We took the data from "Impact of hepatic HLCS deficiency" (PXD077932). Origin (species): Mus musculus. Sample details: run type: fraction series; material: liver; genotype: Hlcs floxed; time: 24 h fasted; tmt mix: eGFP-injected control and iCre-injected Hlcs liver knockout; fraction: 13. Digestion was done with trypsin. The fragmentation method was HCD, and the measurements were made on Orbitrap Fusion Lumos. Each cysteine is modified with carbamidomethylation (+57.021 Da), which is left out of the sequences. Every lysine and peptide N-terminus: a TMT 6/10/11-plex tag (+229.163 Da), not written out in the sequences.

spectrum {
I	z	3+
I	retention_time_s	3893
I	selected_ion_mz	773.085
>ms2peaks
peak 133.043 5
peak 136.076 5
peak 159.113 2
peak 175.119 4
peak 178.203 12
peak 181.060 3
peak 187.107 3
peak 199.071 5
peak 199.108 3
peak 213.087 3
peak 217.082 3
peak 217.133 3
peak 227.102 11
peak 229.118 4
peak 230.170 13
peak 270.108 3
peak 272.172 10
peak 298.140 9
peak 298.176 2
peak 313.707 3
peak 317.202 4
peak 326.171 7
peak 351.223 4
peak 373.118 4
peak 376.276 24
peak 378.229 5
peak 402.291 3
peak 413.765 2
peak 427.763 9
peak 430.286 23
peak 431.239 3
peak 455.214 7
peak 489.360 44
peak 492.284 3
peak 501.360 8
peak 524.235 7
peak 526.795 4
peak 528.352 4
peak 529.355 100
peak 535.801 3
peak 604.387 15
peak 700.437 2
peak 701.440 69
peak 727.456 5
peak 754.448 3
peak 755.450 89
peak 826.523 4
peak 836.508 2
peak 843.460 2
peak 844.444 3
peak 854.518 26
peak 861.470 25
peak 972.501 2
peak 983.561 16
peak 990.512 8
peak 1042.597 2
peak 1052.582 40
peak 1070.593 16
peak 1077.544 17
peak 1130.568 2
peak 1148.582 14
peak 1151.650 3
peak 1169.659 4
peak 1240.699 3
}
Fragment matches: 376.276 is y1 | 489.360 is y2 | 604.387 is y3 | 701.440 is y4 | 351.223 is y4^2+ | 861.470 is y5 | 431.239 is y5^2+ | 990.512 is y6 | 1077.544 is y7 | 1148.582 is y8 | 317.202 is b1 | 430.286 is b2 | 529.355 is b3 | 755.450 is b5 | 854.518 is b6 | 983.561 is b7 | 1070.593 is b8 | 1169.659 is b9 | 1240.699 is b10 | 843.460 is y5-18 | 844.444 is y5-17 | 972.501 is y6-18 | 1130.568 is y8-18 | 836.508 is b6-18 | 1052.582 is b8-18 | 1151.650 is b9-18 | 402.291 is a2 | 501.360 is a3 | 727.456 is a5 | 826.523 is a6 | 1042.597 is a8 | 159.113 is SV-28 internal | 187.107 is SV internal | 199.071 is ES-18 internal | 199.108 is PE-28 internal | 213.087 is PD internal | 217.082 is ES internal | 227.102 is PE internal | 229.118 is EV internal | 326.171 is VPE internal | 373.118 is CPD internal | 455.214 is PEVE internal | 133.043 is immonium C(cam) | 230.170 is tag ion
Top candidate: SLVPEVESVASECPDLK
Confidence: 99%
Molecular formula: C95[13C]8H171N21[15N]2O34S
Calculated mass: 2316.2289 Da
Cleavages seen: 15 of 16
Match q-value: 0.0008
Source protein: Acyl-coenzyme A synthetase ACSM1, mitochondrial (Acsm1, Q91VA0)
Species: Mus musculus
Observed mass: 2316.233 Da
Termini: one end was not made by the enzyme